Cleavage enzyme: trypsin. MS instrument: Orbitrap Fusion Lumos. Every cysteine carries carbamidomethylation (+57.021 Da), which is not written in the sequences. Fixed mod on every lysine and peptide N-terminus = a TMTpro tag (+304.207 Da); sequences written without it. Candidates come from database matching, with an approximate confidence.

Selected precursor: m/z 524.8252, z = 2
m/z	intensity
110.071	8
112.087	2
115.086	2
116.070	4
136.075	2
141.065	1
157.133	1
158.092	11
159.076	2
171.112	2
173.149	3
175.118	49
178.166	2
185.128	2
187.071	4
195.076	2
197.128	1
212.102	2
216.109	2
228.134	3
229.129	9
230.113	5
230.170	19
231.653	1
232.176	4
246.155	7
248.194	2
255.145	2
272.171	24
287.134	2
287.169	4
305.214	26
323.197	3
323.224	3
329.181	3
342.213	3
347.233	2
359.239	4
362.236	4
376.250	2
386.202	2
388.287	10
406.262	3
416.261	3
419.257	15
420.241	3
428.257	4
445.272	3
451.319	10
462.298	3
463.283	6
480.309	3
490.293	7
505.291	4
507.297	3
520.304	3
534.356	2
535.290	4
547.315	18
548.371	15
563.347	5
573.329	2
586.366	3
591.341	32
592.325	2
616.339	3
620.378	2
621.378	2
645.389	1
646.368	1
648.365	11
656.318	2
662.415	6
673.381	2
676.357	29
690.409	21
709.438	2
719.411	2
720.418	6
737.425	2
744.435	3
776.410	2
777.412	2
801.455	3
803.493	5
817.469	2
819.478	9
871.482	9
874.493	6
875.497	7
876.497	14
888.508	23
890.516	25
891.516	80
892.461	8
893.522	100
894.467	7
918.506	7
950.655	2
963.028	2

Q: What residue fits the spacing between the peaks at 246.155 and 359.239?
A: The spacing comes out at 113.084. That corresponds to leucine or isoleucine (L/I), residue mass 113.084.

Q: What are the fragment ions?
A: 175.118 -> y1, 246.155 -> y2, 359.239 -> y3, 586.366 -> y5, 362.236 -> b1, 463.283 -> b2, 591.341 -> b3, 690.409 -> b4, 803.493 -> b5, 158.092 -> y1-NH3, 229.129 -> y2-NH3, 342.213 -> y3-NH3, 445.272 -> b2-H2O, 573.329 -> b3-H2O, 673.381 -> b4-NH3, 563.347 -> a3, 662.415 -> a4, 329.181 -> internal-TQV, 112.087 -> imm. R-NH3, 305.214 -> cleaved tag

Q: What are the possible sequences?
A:
#1 GTQVIAR, probability 95%

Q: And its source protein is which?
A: Polypeptide N-acetylgalactosaminyltransferase 3 (Galnt3, P70419), residues 428 to 434.

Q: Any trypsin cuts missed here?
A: No missed sites.